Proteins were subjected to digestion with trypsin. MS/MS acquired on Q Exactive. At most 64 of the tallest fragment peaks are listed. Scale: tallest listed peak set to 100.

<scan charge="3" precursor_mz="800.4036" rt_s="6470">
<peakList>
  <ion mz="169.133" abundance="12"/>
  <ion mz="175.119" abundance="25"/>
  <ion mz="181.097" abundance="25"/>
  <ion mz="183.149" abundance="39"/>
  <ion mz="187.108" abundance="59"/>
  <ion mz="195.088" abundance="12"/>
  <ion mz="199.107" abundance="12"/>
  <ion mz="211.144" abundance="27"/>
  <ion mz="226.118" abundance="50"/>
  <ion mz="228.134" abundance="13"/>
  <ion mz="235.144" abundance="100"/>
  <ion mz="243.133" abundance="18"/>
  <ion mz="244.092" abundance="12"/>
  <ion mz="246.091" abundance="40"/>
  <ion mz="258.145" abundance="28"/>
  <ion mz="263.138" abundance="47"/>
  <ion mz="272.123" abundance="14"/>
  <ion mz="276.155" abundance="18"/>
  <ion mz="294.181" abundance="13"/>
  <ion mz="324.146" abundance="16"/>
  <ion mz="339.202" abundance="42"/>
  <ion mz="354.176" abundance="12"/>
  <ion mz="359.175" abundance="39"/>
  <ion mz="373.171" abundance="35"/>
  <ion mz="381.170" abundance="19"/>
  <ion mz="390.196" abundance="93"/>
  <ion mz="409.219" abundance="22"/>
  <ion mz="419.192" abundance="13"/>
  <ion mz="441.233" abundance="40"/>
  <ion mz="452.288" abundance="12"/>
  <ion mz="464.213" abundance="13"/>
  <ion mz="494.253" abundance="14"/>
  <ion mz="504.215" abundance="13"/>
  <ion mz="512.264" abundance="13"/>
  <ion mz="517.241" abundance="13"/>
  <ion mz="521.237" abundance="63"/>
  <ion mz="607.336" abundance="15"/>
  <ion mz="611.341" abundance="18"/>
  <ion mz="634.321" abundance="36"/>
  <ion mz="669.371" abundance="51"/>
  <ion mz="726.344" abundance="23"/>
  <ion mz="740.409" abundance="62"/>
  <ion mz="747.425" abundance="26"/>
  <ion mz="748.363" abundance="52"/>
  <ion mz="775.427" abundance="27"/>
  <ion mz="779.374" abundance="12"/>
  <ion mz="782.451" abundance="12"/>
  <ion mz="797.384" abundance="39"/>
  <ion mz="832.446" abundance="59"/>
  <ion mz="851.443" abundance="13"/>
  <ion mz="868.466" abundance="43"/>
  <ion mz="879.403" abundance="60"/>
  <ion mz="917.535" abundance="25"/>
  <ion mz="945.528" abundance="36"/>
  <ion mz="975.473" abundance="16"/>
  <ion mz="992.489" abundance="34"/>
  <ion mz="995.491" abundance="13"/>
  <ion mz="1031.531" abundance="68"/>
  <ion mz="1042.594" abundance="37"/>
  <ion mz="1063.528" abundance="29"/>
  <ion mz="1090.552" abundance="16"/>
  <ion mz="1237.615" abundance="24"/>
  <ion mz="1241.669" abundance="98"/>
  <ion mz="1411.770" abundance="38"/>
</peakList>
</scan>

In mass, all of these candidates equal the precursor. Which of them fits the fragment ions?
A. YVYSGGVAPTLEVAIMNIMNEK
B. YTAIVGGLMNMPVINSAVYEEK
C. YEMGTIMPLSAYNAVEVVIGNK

Final answer: A, YVYSGGVAPTLEVAIMNIMNEK. For the b and y ions, the match counts are 12 for A, 2 for B and 1 for C.

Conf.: 99%
Labelled peaks: a2 (235.144) | y3 (390.196) | y4 (521.237) | y7 (879.403) | y6 (748.363) | b2 (263.138) | int(PTLE) (441.233) | b8 (797.384) | int(IMN) (359.175) | y5 (634.321) | y3-NH3 (373.171) | y8 (992.489) | y9 (1063.528) | y2-H2O (258.145) | b12 (1237.615) | b7 (726.344) | int(PTLEVA) (611.341) | y2 (276.155) | b11-H2O (1090.552) | int(GVA) (228.134) | y4-NH3 (504.215) | b8-H2O (779.374)
Probably co-isolated: DVPQLIWHGLPLYQAFLFSR, 3+, precursor 800.77. Ions: y1 (175.119) | y3 (409.219) | y5 (669.371) | y6 (740.409) | y7 (868.466) | y8 (1031.531) | y10 (1241.669) | y12 (1411.770)